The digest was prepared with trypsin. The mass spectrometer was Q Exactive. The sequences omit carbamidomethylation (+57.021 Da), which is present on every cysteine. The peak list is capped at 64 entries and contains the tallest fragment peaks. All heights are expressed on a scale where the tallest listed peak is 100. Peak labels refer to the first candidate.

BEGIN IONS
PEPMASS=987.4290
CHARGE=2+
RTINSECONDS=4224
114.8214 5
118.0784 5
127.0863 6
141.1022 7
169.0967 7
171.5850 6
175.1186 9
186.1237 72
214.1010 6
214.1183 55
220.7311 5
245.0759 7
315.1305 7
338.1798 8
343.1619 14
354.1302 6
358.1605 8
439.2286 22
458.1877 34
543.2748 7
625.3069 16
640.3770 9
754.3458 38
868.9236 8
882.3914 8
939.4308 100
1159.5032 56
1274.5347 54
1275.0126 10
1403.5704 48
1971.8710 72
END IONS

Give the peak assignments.
  175.1186 y1 +R
  338.1798 y2 +Y
  439.2286 y3 +T
  625.3069 y4 +W
  754.3458 y5 +E
  939.4308 y7 +GQ
  1159.5032 y9 +GY
  1274.5347 y10 +D
  1403.5704 y11 +E
  214.1183 b2 +NV
  343.1619 b3 +E
  458.1877 b4 +D
  186.1237 a2
  245.0759 internal ED
  315.1305 internal GQE
  358.1605 internal EDL

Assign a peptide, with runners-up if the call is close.
1) NVEDLEDGYGQEWTYR 0.99

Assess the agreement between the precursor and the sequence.
Calculated m/z: 987.4292; error: -0.2 ppm.

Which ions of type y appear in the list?
y1, y2, y3, y4, y5, y7, y9, y10 and y11.